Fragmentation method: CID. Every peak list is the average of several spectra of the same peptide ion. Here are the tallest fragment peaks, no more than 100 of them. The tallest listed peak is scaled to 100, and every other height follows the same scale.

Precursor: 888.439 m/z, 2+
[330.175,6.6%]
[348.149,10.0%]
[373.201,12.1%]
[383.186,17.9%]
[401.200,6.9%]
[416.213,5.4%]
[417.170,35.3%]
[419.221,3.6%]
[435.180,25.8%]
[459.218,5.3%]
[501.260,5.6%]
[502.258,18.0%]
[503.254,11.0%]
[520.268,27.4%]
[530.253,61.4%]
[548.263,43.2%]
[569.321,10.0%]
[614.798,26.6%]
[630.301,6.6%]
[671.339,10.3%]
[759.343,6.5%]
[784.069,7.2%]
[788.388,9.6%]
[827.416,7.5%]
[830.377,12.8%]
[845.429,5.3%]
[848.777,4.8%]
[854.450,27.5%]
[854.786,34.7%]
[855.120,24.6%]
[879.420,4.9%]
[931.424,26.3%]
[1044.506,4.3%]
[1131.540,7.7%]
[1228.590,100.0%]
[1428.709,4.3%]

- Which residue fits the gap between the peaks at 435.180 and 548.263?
  The separation is 113.083, consistent with leucine or isoleucine (L/I) at residue mass 113.084.

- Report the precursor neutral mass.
  Take the m/z, subtract 1.00728, multiply what remains by 2, and you get 1774.863 Da.

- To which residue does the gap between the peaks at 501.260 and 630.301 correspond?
  It works out to 129.041, which fits glutamate (E) (residue mass 129.043).

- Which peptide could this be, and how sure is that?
  1. AEFSLPSITAEEGAPEK	0.99

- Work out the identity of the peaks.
  348.149: b3, 373.201: y3, 417.170: b4-H2O, 435.180: b4, 501.260: y5, 520.268: a5, 530.253: b5-H2O, 548.263: b5, 614.798: y12 2+, 630.301: y6, 671.339: y13 2+, 759.343: y7, 788.388: y15 2+, 827.416: b8-H2O, 830.377: y8, 845.429: b8, 879.420: parent-H2O 2+, 931.424: y9, 1044.506: y10, 1131.540: y11, 1228.590: y12, 1428.709: y14

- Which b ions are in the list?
  b3, b4, b5 and b8.